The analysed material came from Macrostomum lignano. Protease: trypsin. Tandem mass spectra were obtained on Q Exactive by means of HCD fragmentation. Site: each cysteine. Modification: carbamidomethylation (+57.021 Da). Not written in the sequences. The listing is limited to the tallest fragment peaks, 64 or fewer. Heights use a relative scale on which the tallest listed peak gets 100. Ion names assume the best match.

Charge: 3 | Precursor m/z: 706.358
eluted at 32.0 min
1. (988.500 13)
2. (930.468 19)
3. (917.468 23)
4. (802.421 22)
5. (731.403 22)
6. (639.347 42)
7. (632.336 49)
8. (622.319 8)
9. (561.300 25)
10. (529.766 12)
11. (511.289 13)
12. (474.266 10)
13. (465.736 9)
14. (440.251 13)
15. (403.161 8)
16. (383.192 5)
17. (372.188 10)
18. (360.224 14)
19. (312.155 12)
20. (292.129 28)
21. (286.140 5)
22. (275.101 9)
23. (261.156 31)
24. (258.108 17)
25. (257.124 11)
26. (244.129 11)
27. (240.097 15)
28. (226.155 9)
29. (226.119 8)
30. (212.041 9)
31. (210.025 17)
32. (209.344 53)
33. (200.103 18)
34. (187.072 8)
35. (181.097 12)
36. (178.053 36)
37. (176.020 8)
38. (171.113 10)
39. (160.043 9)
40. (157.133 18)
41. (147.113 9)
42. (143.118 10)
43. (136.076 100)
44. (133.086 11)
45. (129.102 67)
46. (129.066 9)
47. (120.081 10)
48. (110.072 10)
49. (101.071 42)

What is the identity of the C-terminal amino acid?
Lysine, i.e. K.

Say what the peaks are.
147.113 -> y1 +K, 261.156 -> y2 +N, 360.224 -> y3 +V, 474.266 -> y4 +N, 561.300 -> y5 +S, 632.336 -> y6 +A, 731.403 -> y7 +V, 917.468 -> y9 +DA, 988.500 -> y10 +A, 226.155 -> b2 +KP, 440.251 -> b4 +DV, 511.289 -> b5 +A, 639.347 -> b6 +Q, 930.468 -> b8 +YQ, 465.736 -> b8^2, 529.766 -> b9^2 +Q, 129.102 -> y1-18, 244.129 -> y2-17, 622.319 -> b6-17, 143.118 -> int(VA-28), 171.113 -> int(VA), 187.072 -> int(AD), 200.103 -> int(AQ), 257.124 -> int(QQ), 258.108 -> int(AAD), 286.140 -> int(DVA), 292.129 -> int(QY), 312.155 -> int(PDV), 372.188 -> int(VASN), 383.192 -> int(PDVA), 101.071 -> immonium Q, 136.076 -> immonium Y

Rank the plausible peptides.
KPDVAQYQQAADAVASNVNK
Confidence: firm, 99%

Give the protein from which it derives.
MACPF domain-containing protein (BOX15_Mlig022132g2, A0A267E1U5), residues 27 to 46; it is shared, with other genes numbering 3.

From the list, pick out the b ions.
b2, b4, b5, b6, b8 and b9.

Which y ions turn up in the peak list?
y1, y2, y3, y4, y5, y6, y7, y9 and y10.